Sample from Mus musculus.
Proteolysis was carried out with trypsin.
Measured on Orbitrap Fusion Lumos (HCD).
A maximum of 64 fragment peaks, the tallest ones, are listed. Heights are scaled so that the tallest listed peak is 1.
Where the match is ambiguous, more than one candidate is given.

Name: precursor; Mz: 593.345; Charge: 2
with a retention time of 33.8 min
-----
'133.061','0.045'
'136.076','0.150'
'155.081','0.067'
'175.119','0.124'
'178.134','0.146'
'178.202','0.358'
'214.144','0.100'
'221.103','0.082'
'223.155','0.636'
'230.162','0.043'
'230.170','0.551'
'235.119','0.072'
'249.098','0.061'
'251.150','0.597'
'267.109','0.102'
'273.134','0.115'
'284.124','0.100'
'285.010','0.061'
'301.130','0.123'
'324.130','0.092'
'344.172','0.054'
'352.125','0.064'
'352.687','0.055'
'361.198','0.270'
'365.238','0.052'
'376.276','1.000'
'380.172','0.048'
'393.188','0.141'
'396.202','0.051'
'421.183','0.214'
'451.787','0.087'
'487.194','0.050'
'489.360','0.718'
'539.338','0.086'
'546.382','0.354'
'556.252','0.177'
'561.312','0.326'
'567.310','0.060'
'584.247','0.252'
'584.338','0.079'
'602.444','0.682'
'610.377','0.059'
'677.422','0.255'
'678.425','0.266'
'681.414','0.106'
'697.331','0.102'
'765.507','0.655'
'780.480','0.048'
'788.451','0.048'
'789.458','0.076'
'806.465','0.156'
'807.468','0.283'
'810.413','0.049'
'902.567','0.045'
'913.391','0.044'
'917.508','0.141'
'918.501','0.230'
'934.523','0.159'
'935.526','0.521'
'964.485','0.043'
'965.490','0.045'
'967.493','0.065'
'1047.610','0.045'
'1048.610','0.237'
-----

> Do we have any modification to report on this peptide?
The answer is yes: a TMT 6/10/11-plex tag on K8.

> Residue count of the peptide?
Length: 8 residues.

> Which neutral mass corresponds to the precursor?
Neutral mass: 1184.675 Da; formula: (m/z − 1.00728) × 2.

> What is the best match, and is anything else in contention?
HPYEVAIK(tmt)
ID confidence: 95%

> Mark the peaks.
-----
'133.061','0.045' [?]
'136.076','0.150' [immonium Y]
'155.081','0.067' [?]
'175.119','0.124' [?]
'178.134','0.146' [?]
'178.202','0.358' [?]
'214.144','0.100' [?]
'221.103','0.082' [?]
'223.155','0.636' [?]
'230.162','0.043' [?]
'230.170','0.551' [tag ion]
'235.119','0.072' [b2+]
'249.098','0.061' [?]
'251.150','0.597' [?]
'267.109','0.102' [?]
'273.134','0.115' [?]
'284.124','0.100' [?]
'285.010','0.061' [?]
'301.130','0.123' [?]
'324.130','0.092' [?]
'344.172','0.054' [?]
'352.125','0.064' [?]
'352.687','0.055' [?]
'361.198','0.270' [?]
'365.238','0.052' [?]
'376.276','1.000' [y1+]
'380.172','0.048' [b3-H2O+]
'393.188','0.141' [?]
'396.202','0.051' [?]
'421.183','0.214' [?]
'451.787','0.087' [?]
'487.194','0.050' [?]
'489.360','0.718' [y2+]
'539.338','0.086' [?]
'546.382','0.354' [?]
'556.252','0.177' [?]
'561.312','0.326' [?]
'567.310','0.060' [?]
'584.247','0.252' [?]
'584.338','0.079' [precursor-H2O++]
'602.444','0.682' [?]
'610.377','0.059' [?]
'677.422','0.255' [?]
'678.425','0.266' [?]
'681.414','0.106' [?]
'697.331','0.102' [b6+]
'765.507','0.655' [?]
'780.480','0.048' [?]
'788.451','0.048' [?]
'789.458','0.076' [?]
'806.465','0.156' [?]
'807.468','0.283' [?]
'810.413','0.049' [b7+]
'902.567','0.045' [?]
'913.391','0.044' [?]
'917.508','0.141' [?]
'918.501','0.230' [?]
'934.523','0.159' [?]
'935.526','0.521' [?]
'964.485','0.043' [?]
'965.490','0.045' [?]
'967.493','0.065' [?]
'1047.610','0.045' [?]
'1048.610','0.237' [?]
-----

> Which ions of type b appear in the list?
b2, b6 and b7.

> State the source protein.
Peroxisomal bifunctional enzyme (Ehhadh, Q9DBM2), residues 241 to 248.

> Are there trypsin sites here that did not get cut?
There are none.

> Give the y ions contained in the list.
y1 and y2.